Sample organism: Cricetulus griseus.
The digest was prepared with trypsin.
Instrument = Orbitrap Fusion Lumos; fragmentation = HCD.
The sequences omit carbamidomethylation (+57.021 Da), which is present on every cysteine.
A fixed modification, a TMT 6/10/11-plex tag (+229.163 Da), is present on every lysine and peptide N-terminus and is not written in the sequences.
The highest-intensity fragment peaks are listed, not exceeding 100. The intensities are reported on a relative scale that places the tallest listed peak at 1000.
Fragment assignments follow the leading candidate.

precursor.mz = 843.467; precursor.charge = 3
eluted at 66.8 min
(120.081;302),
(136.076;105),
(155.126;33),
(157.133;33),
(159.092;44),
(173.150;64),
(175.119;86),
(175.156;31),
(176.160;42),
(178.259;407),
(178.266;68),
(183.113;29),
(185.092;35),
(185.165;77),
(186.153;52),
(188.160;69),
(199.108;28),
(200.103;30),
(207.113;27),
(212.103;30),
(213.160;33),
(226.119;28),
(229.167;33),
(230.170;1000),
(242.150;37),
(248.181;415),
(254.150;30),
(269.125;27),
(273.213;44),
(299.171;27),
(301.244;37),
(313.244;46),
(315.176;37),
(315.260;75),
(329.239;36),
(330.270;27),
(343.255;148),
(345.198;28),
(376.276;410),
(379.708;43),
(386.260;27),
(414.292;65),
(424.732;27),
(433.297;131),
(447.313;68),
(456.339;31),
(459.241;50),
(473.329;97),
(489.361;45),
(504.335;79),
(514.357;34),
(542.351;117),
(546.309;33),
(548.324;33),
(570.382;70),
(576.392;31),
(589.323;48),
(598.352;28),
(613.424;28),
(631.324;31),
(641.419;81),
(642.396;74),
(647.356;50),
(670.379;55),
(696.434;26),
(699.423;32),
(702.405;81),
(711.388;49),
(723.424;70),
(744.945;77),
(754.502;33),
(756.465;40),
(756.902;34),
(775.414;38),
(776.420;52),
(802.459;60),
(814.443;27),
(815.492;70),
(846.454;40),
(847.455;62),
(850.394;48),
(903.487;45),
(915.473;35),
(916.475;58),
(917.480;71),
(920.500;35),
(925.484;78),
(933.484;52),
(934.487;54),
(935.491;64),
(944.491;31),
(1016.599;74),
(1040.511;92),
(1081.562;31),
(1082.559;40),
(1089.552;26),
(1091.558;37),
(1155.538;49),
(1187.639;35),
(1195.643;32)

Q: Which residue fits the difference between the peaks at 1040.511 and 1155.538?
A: They sit 115.027 apart, and that matches asparagine (N) with deamidation (residue mass 115.027).

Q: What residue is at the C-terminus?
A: Lysine (K)

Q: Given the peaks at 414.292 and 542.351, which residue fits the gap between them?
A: Between the peaks lies a gap of 128.059, matching glutamine (Q), for which the residue mass is 128.059.

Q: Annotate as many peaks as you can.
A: 230.170 (cleaved tag), 376.276 (y1), 120.081 (imm F), 343.255 (b1), 542.351 (b3), 1040.511 (y7), 641.419 (b4), 925.484 (y6), 744.945 (b9 2+), 315.260 (a1), 1016.599 (b7), 723.424 (y4), 447.313 (y2), 414.292 (b2), 935.491 (y12-H2O 2+), 802.459 (b10 2+), 1155.538 (y8), 903.487 (b12 2+), 514.357 (a3), 756.902 (y9 2+), 754.502 (b5), 944.491 (y12 2+), 613.424 (a4), 299.171 (AQV internal)

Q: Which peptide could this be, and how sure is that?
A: LAQVIFDKN[Deamidated]DSDFEAK
Est. probability: 0.99